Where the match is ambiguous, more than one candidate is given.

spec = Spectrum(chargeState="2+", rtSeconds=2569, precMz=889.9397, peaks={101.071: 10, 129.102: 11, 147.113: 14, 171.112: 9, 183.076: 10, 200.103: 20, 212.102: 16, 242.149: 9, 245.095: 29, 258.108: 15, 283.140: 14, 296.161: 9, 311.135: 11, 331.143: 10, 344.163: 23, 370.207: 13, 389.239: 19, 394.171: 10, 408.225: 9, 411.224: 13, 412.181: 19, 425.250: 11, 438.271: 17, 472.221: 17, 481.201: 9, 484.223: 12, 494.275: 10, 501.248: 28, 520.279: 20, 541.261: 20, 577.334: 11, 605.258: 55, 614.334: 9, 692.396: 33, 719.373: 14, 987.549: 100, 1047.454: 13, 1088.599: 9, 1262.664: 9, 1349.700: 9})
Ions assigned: 147.113 y1, 411.224 y3, 692.396 y6, 987.549 y9, 494.275 y9²⁺, 1088.599 y10, 1262.664 y12, 1349.700 y13, 258.108 b3, 129.102 y1-H2O, 577.334 y5-H2O, 183.076 b2-H2O, 311.135 b4-H2O, 412.181 b5-H2O, 200.103 internal-AGA, 296.161 internal-TPP
Top hit: EAGATSSSTPPTPAITYK
Certainty: 90%
Close rivals: nothing close
Modifications: none; Theoretical neutral mass: 1777.8734 Da; Mass error: -4.8 ppm; Matched intensity: 43%; From protein: Poly(A) RNA polymerase, mitochondrial (MTPAP, O46102); Location: 554-571; Precursor neutral mass: 1777.865 Da

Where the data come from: Species: Drosophila melanogaster. Digestion enzyme: trypsin. Mass spectrometer: Q Exactive. Fragmentation method: HCD.